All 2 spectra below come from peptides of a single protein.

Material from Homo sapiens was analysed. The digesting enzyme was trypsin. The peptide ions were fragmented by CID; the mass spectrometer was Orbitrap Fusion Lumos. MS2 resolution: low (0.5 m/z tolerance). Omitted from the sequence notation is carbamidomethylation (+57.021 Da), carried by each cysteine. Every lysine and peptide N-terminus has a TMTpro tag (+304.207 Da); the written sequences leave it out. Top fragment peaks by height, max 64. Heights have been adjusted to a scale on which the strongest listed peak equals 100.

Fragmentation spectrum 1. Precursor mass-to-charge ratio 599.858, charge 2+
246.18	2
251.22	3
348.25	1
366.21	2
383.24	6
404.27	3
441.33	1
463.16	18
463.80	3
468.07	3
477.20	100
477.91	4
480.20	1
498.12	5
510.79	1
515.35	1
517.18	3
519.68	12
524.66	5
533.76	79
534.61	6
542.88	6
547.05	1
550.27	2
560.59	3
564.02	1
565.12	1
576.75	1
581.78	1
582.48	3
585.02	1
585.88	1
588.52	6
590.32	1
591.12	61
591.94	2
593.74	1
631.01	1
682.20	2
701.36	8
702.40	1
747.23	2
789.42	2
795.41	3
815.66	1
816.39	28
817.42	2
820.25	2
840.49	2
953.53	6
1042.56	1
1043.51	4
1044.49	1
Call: VLAIDHLN (very strong, 99%)
Explained peaks:
y(3) 383.24
y(4) 498.12
y(7) 795.41
b(1) 404.27
b(2) 517.18
b(3) 588.52
b(4) 701.36
b(5) 816.39
b(6) 953.53
b(6)^2+ 477.20
b(7)^2+ 533.76
precursor-18^2+ 591.12
b(4) isotope 702.40
b(5) isotope 817.42

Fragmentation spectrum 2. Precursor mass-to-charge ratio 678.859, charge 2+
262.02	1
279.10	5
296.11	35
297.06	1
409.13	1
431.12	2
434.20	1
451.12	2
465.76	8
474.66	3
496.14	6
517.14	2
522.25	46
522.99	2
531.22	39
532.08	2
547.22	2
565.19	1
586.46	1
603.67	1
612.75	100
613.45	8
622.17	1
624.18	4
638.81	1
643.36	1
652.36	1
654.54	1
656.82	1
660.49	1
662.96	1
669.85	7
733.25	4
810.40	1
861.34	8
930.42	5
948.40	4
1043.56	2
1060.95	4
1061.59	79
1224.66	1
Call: ELWQSIYN (very strong, 99%)
Explained peaks:
y(2) 296.11
y(3) 409.13
y(4) 496.14
y(5) 624.18
b(2) 547.22
b(3) 733.25
b(4) 861.34
b(5) 948.40
b(6) 1061.59
y(2)-17 279.10
b(5)-18 930.42
precursor-18^2+ 669.85

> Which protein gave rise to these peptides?
Troponin T, cardiac muscle (TNNT2, P45379).

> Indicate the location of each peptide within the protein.
VLAIDHLN (228-235), ELWQSIYN (245-252).

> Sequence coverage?
They cover 16 of 298 residues (5%).